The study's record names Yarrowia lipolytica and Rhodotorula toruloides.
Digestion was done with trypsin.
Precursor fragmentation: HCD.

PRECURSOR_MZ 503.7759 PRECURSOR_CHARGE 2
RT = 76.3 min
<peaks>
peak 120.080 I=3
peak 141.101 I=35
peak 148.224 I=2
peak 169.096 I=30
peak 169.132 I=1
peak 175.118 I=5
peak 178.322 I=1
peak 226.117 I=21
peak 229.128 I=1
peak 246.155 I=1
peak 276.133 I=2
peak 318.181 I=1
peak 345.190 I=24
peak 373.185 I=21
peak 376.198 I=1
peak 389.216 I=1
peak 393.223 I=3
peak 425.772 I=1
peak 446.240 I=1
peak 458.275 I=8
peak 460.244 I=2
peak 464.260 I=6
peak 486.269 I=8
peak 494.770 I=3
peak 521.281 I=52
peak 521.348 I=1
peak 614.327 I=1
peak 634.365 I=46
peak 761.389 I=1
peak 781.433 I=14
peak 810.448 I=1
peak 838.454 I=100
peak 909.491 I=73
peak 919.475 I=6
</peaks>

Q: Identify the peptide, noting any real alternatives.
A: PAGFLGAFAR
Chance of being right: 0.99
Could also be: none

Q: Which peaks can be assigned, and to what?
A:
175.118: y1+
246.155: y2+
393.223: y3+
464.260: y4+
521.281: y5+
634.365: y6+
781.433: y7+
838.454: y8+
909.491: y9+
169.096: b2+
226.117: b3+
373.185: b4+
486.269: b5+
614.327: b7+
761.389: b8+
229.128: y2-NH3+
376.198: y3-NH3+
141.101: a2+
345.190: a4+
458.275: a5+
494.770: p-H2O++
276.133: int. AGF
318.181: int. GFL
389.216: int. AGFL
120.080: imm. F

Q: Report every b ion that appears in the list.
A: b2, b3, b4, b5, b7 and b8.

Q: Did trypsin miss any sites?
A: No, none.